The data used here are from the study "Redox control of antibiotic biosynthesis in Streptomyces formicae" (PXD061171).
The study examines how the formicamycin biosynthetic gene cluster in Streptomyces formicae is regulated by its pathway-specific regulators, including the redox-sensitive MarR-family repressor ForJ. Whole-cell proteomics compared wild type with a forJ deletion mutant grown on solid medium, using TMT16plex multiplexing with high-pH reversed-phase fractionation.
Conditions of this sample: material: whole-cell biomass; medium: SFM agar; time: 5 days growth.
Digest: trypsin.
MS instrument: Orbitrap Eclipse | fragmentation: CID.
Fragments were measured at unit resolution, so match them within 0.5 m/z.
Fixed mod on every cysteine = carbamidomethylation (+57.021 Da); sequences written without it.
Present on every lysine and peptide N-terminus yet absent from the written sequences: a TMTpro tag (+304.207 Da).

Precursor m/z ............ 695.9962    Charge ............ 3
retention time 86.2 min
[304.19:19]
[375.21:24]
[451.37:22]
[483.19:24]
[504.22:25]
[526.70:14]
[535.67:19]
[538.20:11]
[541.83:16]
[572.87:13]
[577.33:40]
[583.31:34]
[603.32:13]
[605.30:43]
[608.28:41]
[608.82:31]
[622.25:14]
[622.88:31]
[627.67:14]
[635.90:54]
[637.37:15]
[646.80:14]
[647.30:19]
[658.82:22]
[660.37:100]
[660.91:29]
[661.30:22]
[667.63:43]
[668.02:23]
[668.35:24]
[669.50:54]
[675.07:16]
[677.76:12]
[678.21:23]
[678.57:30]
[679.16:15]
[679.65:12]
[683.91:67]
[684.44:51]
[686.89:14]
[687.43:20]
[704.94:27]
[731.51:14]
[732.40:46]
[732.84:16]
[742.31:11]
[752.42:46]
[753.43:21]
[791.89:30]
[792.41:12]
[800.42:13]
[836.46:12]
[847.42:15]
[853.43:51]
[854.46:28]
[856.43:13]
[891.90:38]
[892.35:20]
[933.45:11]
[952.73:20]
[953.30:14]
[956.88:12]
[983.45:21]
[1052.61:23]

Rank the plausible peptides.
FDWTESYTFTEAER
Confidence: 99%

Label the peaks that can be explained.
304.19  y2
375.21  y3
504.22  y4
605.30  y5
668.02  b8++
732.40  b9-H2O++
752.42  y6
791.89  b10++
836.46  b4-H2O
847.42  b11-H2O++
853.43  y7
856.43  b11++
891.90  b12++
983.45  b5

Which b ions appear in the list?
b5, b8, b10, b11 and b12.

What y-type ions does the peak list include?
y2, y3, y4, y5, y6 and y7.